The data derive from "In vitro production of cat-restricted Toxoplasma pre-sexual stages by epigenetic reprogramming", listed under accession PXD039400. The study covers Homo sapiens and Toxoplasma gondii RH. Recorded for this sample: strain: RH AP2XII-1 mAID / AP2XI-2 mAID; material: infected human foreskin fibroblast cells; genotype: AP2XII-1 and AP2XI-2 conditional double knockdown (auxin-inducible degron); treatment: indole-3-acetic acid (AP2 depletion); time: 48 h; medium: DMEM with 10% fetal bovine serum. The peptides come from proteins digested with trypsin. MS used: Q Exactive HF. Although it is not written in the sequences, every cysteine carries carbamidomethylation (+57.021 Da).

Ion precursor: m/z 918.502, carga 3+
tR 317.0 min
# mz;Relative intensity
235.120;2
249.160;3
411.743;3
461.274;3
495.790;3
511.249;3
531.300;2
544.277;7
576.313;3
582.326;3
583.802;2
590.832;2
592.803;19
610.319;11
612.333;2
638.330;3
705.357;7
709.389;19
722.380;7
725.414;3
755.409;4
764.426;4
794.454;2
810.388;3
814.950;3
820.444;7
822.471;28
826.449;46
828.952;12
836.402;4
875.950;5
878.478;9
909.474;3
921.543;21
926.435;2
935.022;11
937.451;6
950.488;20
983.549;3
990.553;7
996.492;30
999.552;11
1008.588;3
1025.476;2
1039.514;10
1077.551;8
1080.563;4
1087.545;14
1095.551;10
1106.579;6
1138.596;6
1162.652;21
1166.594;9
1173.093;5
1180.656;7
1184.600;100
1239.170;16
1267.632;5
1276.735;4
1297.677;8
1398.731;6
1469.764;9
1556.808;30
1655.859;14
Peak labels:
- internal-PH, 235.120
- a2+, 249.160
- internal-PPSTQ, 511.249
- y9++, 544.277
- internal-PHEVL, 576.313
- y10-H2O++, 583.802
- y10++, 592.803
- internal-PPSTQV, 610.319
- internal-PSTQVV, 612.333
- internal-PHEVLE, 705.357
- y6+, 722.380
- y23+++, 826.449
- y8+, 950.488
- y9+, 1087.545
- y10-H2O+, 1166.594
- b11-NH3+, 1180.656
- y10+, 1184.600
- y23++, 1239.170
- y11+, 1297.677
- y12+, 1398.731
- y13+, 1469.764
- y14+, 1556.808
- y15+, 1655.859
Suggested sequence: YLPPSTQVVLVSATLPHEVLEMTTK
Confidence: high, 90%
Close rivals: -
Chemical formula: C125H205N29O38S
Theoretical neutral mass: 2752.4721 Da
Backbone bonds with an ion: 10 of 24
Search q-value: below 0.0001
Species: Toxoplasma gondii
Order taken from the database: Y1-L2, P3-L10, E18-V19, L20-K25